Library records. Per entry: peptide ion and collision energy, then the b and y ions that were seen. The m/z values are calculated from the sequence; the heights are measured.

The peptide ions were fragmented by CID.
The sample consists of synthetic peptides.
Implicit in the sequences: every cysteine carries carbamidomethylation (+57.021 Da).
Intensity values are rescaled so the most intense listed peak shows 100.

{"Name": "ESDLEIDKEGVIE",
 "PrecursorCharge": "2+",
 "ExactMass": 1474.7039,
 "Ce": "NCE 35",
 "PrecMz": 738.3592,
 "mass": [217.082, 261.145, 332.109, 360.213, 417.234, 445.193, 516.266, 530.246, 546.277, 558.756, 572.808, 574.235, 608.291, 630.322, 664.833, 674.372, 687.320, 789.399, 802.346, 902.483, 930.441, 1031.526, 1059.484, 1116.505, 1144.610, 1215.574, 1259.637, 1328.658, 1346.669],
 "h": [1, 24, 3, 1, 4, 5, 1, 2, 5, 4, 1, 19, 31, 1, 62, 13, 24, 41, 11, 47, 5, 24, 8, 6, 3, 100, 2, 7, 1],
 "ion": ["b2", "y2", "b3", "y3", "y4", "b4", "y9 2+", "b9 2+", "y5", "b10 2+", "y10 2+", "b5", "b11 2+", "y11 2+", "b12 2+", "y6", "b6", "y7", "b7", "y8", "b8", "y9", "b9", "b10", "y10", "b11", "y11", "b12", "y12"]}

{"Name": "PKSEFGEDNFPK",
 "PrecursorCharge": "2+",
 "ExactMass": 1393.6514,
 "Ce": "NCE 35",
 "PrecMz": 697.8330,
 "mass": [226.155, 244.166, 313.187, 323.663, 375.177, 388.185, 391.234, 403.688, 442.230, 477.222, 505.277, 576.254, 585.259, 589.298, 620.304, 624.780, 646.320, 649.307, 749.346, 775.362, 806.368, 890.389, 953.436, 1004.432, 1082.479, 1151.500, 1169.511, 1248.553, 1297.606],
 "h": [24, 19, 4, 1, 1, 1, 5, 1, 9, 1, 42, 2, 1, 14, 13, 2, 9, 38, 6, 11, 39, 42, 41, 6, 19, 46, 100, 1, 2],
 "ion": ["b2", "y2", "b3", "b6 2+", "y6 2+", "b7 2+", "y3", "y7 2+", "b4", "y8 2+", "y4", "b10 2+", "y10 2+", "b5", "y5", "b11 2+", "b6", "y11 2+", "y6", "b7", "y7", "b8", "y8", "b9", "y9", "b10", "y10", "b11", "y11"]}

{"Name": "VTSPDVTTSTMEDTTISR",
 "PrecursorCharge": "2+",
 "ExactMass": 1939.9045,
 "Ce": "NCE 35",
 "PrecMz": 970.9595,
 "mass": [375.235, 385.208, 476.283, 500.235, 577.330, 599.304, 621.288, 692.357, 700.351, 801.399, 821.400, 827.385, 870.901, 888.431, 921.425, 952.440, 989.479, 1053.488, 1120.519, 1140.520, 1241.568, 1249.562, 1342.615, 1441.684, 1556.711, 1653.764, 1679.768],
 "h": [3, 1, 8, 1, 16, 7, 1, 12, 5, 4, 28, 69, 52, 2, 5, 100, 1, 22, 4, 36, 35, 2, 77, 8, 5, 6, 4],
 "ion": ["y3", "b4", "y4", "b5", "y5", "b6", "y11 2+", "y6", "b7", "b8", "y7", "y15 2+", "y16 2+", "b9", "y17 2+", "y8", "b10", "y9", "b11", "y10", "y11", "b12", "y12", "y13", "y14", "y15", "b16"]}

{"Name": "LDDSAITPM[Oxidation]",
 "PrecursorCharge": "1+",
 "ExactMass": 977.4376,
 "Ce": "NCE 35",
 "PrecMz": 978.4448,
 "mass": [344.145, 364.154, 431.177, 477.238, 502.214, 548.275, 615.298, 635.307, 716.346, 750.334, 813.399, 865.361],
 "h": [1, 39, 1, 5, 6, 2, 8, 3, 100, 1, 4, 1],
 "ion": ["b3", "y3", "b4", "y4", "b5", "y5", "b6", "y6", "b7", "y7", "b8", "y8"]}

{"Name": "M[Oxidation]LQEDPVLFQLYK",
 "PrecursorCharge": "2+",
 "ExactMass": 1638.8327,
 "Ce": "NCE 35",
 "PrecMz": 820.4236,
 "mass": [261.127, 310.176, 389.185, 406.239, 423.260, 504.300, 518.228, 551.319, 561.813, 626.335, 633.255, 690.364, 698.387, 730.308, 746.906, 811.471, 829.376, 910.540, 942.460, 1007.592, 1089.529, 1122.619, 1217.587, 1251.662, 1330.671, 1379.721, 1492.805, 1493.734],
 "h": [6, 6, 22, 1, 9, 3, 17, 22, 1, 1, 42, 11, 35, 2, 3, 45, 7, 2, 21, 100, 20, 57, 12, 48, 10, 22, 1, 8],
 "ion": ["b2", "y2", "b3", "y6 2+", "y3", "y8 2+", "b4", "y4", "y9 2+", "y10 2+", "b5", "y11 2+", "y5", "b6", "y12 2+", "y6", "b7", "y7", "b8", "y8", "b9", "y9", "b10", "y10", "b11", "y11", "y12", "b12"]}

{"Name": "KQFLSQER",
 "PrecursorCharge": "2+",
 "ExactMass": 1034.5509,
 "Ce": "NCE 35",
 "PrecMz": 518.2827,
 "mass": [175.119, 257.161, 259.160, 260.130, 304.162, 316.672, 366.706, 390.206, 404.229, 431.227, 432.220, 454.235, 604.345, 632.336, 732.404, 779.405, 861.446, 907.463],
 "h": [12, 9, 1, 1, 4, 2, 1, 1, 5, 1, 7, 8, 2, 26, 2, 100, 18, 93],
 "ion": ["y1", "b2", "b4 2+", "y4 2+", "y2", "y5 2+", "b6 2+", "y6 2+", "b3", "b7 2+", "y3", "y7 2+", "b5", "y5", "b6", "y6", "b7", "y7"]}

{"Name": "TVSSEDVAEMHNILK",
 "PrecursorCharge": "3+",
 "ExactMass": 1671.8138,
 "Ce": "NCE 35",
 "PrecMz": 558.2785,
 "mass": [187.144, 201.123, 244.166, 260.197, 288.155, 312.695, 373.281, 375.187, 378.215, 442.737, 478.255, 487.324, 504.230, 527.789, 585.303, 593.756, 619.257, 624.383, 649.824, 693.340, 707.319, 718.325, 755.423, 786.390, 789.362, 884.466, 918.405, 955.503, 1049.446, 1054.571, 1169.598, 1186.505, 1300.547],
 "h": [1, 100, 4, 3, 6, 3, 2, 1, 7, 4, 5, 10, 3, 34, 16, 3, 14, 10, 21, 54, 4, 1, 9, 17, 1, 4, 1, 4, 1, 2, 1, 1, 1],
 "ion": ["y3 2+", "b2", "y4 2+", "y2", "b3", "y5 2+", "y3", "b4", "y6 2+", "y7 2+", "y8 2+", "y4", "b5", "y9 2+", "y10 2+", "b11 2+", "b6", "y5", "y11 2+", "y12 2+", "b13 2+", "b7", "y6", "y14 2+", "b8", "y7", "b9", "y8", "b10", "y9", "y10", "b11", "b12"]}